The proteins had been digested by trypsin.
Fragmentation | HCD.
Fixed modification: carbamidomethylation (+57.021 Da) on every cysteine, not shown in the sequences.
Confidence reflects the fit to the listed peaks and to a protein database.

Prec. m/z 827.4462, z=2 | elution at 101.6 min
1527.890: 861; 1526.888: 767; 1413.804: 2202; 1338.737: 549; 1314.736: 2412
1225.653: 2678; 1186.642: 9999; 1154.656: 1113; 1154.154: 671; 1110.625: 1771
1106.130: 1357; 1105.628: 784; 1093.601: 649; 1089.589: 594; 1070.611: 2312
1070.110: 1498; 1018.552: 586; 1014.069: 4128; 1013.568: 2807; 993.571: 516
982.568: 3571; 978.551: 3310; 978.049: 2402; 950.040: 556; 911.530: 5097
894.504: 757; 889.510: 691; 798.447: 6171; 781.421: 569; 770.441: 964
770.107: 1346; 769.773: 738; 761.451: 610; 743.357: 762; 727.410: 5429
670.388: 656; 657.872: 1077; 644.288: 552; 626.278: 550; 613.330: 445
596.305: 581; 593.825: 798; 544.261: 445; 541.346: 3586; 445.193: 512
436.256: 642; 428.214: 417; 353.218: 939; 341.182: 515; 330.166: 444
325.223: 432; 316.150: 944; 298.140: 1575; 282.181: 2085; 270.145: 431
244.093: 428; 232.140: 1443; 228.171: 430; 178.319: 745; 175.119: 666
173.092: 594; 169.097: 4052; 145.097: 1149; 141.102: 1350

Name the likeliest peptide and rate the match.
VSELDQALAGEPLVGR
Assignment confidence: 99%
Also possible: none close

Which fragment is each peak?
175.119 -> y_1+, 232.140 -> y_2+, 541.346 -> y_5+, 670.388 -> y_6+, 727.410 -> y_7+, 798.447 -> y_8+, 911.530 -> y_9+, 982.568 -> y_10+, 1110.625 -> y_11+, 1225.653 -> y_12+, 613.330 -> y_12++, 1338.737 -> y_13+, 316.150 -> b_3+, 544.261 -> b_5+, 743.357 -> b_7+, 781.421 -> y_8-NH3+, 894.504 -> y_9-NH3+, 1093.601 -> y_11-NH3+, 169.097 -> b_2-H2O+, 298.140 -> b_3-H2O+, 244.093 -> internal DQ, 330.166 -> internal SEL, 428.214 -> internal LDQA, 445.193 -> internal SELD

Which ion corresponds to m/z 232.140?
For m/z 232.140, the assignment is y_2+: the last 2 residues (GR), charge 1+.

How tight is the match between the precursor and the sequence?
Theory gives m/z 827.4440; the error is then +2.7 ppm.

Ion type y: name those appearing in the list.
y1, y2, y5, y6, y7, y8, y9, y10, y11, y12 and y13.

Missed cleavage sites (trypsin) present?
No missed cleavages.